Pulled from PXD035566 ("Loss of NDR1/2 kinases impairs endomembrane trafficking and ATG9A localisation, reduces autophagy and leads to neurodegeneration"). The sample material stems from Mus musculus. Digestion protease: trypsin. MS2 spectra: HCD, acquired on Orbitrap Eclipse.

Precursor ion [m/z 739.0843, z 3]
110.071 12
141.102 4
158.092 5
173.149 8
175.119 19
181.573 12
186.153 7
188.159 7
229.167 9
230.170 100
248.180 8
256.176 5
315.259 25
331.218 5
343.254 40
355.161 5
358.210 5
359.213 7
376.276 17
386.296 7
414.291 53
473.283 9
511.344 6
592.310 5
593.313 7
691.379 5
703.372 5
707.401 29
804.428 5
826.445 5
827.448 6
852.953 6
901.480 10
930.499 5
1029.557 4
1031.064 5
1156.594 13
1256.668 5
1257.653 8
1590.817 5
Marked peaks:
158.092  y_1-NH3
175.119  y_1
230.170  tag ion
315.259  a_1
343.254  b_1
355.161  internal PEQ
386.296  a_2
414.291  b_2
473.283  y_4
511.344  b_3
703.372  y_6
707.401  b_11 2+
804.428  y_14 2+
852.953  y_15 2+
901.480  y_16 2+
930.499  y_8
1156.594  y_10
1257.653  y_11
1590.817  y_14-NH3
Matches:
#1 (+229.16)-LAPPPPRTPEQVTEIANR [very strong]
Calculated monoisotopic mass: 2214.2324 Da
Share of listed intensity explained: 71%
Bond coverage: 11 of 17
Organism: Mus musculus
Precursor neutral mass: 2214.231 Da